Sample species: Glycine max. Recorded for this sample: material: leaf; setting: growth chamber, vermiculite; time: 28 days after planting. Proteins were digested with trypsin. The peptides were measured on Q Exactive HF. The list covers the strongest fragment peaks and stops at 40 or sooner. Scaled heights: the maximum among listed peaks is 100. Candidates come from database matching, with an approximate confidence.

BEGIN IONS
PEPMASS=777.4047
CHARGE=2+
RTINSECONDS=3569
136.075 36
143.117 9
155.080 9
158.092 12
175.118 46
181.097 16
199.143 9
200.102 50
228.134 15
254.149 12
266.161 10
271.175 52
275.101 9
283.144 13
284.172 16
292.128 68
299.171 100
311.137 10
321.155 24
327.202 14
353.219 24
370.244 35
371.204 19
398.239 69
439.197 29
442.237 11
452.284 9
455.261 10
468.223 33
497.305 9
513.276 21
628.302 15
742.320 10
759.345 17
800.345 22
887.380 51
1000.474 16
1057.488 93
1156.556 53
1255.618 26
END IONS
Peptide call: AGAVVVGISGDDAASHK (90%)
Modifications: none | Formula: C65H108N20O24 | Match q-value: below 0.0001
Peak labels: 199.143 = internal VV | 200.102 = b3 | 228.134 = internal GAV | 266.161 = y2-H2O | 271.175 = a4 | 284.172 = y2 | 299.171 = b4 | 327.202 = internal GAVV | 370.244 = a5 | 371.204 = y3 | 398.239 = b5 | 442.237 = y4 | 497.305 = b6 | 513.276 = y5 | 628.302 = y6 | 800.345 = y8 | 887.380 = y9 | 1000.474 = y10 | 1057.488 = y11 | 1156.556 = y12 | 1255.618 = y13